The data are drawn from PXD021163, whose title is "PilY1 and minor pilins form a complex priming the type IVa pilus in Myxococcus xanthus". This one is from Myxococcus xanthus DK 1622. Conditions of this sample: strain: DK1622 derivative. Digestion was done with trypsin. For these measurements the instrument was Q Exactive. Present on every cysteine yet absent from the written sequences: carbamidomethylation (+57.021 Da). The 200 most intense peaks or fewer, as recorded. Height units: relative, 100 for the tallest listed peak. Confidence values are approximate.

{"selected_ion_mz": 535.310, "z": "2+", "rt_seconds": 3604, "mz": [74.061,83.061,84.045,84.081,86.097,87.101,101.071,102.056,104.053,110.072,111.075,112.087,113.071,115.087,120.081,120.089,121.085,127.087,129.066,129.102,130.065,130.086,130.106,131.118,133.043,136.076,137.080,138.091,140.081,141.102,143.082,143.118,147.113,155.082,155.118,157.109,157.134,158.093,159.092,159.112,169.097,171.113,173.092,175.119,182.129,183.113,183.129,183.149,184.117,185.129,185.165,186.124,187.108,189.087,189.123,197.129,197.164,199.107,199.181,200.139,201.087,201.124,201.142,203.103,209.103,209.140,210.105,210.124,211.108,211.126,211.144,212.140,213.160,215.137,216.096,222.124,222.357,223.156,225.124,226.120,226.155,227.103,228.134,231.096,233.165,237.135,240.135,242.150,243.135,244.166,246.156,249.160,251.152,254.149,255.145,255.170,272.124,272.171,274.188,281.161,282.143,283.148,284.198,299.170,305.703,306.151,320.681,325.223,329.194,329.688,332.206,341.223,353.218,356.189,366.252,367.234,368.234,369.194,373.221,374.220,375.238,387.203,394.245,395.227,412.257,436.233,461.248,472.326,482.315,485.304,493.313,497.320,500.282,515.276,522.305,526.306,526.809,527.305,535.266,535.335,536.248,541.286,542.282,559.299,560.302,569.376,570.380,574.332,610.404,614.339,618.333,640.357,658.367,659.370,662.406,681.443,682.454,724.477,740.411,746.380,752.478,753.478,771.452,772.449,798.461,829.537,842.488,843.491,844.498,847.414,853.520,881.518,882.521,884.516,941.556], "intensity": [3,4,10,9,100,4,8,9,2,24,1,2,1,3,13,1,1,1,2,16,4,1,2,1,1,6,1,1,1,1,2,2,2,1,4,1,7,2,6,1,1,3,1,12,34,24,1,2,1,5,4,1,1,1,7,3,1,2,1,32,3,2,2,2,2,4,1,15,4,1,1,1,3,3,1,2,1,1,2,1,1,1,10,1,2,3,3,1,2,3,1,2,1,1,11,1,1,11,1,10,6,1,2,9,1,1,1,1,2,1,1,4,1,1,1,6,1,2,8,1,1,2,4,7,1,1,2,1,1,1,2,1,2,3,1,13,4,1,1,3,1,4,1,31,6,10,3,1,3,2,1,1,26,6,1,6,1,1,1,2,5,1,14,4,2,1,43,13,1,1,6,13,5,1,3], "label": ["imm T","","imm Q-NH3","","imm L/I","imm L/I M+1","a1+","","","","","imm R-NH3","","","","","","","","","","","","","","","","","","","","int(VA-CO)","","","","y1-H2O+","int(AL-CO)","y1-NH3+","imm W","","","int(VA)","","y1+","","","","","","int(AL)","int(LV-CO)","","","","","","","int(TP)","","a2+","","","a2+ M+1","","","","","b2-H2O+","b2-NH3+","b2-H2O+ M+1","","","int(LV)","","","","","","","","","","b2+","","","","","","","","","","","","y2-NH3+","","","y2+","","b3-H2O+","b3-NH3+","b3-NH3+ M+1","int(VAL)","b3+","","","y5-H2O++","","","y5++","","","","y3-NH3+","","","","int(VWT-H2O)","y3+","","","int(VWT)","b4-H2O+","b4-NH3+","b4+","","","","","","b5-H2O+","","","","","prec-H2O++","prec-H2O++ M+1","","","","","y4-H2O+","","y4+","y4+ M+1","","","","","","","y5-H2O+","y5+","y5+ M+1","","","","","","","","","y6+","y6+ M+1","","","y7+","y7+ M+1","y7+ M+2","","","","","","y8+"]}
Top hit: QVALVWTPR, almost certain
Chemical formula: C50H80N14O12; Bonds covered: 8 of 8; From protein: Uncharacterized protein (MXAN_0584, Q1DES1); Protein positions: 384-392; Species: Myxococcus xanthus